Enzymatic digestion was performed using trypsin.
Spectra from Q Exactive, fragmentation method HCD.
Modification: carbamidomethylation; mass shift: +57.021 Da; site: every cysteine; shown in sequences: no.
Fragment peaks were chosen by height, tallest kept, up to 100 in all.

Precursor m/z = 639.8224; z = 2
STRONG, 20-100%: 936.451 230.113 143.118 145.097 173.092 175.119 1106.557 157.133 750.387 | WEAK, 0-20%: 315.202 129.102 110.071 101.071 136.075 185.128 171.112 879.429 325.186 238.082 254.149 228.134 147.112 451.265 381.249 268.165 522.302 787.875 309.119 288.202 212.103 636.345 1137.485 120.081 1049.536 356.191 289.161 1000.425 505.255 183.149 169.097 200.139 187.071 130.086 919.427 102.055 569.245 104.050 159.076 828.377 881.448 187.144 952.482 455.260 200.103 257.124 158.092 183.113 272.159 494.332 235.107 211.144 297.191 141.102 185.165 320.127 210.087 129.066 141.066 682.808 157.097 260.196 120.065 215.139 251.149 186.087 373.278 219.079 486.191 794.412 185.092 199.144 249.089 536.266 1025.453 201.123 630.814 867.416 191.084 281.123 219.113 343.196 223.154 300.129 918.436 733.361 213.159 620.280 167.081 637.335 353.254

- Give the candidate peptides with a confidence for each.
  TAGIGENNAYIR
Estimated confidence: almost certain, 99%

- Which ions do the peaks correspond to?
  175.119 (y_1), 288.202 (y_2), 451.265 (y_3), 522.302 (y_4), 636.345 (y_5), 750.387 (y_6), 879.429 (y_7), 936.451 (y_8), 1049.536 (y_9), 1106.557 (y_10), 173.092 (b_2), 230.113 (b_3), 343.196 (b_4), 828.377 (b_9), 158.092 (y_1-NH3), 733.361 (y_6-NH3), 918.436 (y_8-H2O), 919.427 (y_8-NH3), 212.103 (b_3-H2O), 325.186 (b_4-H2O), 145.097 (a_2), 315.202 (a_4), 630.814 (prec-H2O++), 101.071 (int AG-CO), 129.066 (int AG), 143.118 (int GI-CO), 159.076 (int GE-CO), 171.112 (int GI), 186.087 (int NA), 187.071 (int GE), 228.134 (int GIG), 235.107 (int AY), 300.129 (int NNA), 102.055 (imm E), 136.075 (imm Y)

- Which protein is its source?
  Acetate kinase (ackA, O52594, Acetivibrio thermocellus), residues 329 to 340.

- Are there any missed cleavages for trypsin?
  No, none.

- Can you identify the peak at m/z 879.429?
  Peak at m/z 879.429, assigned y_7: the last 7 residues (ENNAYIR), charge 1+.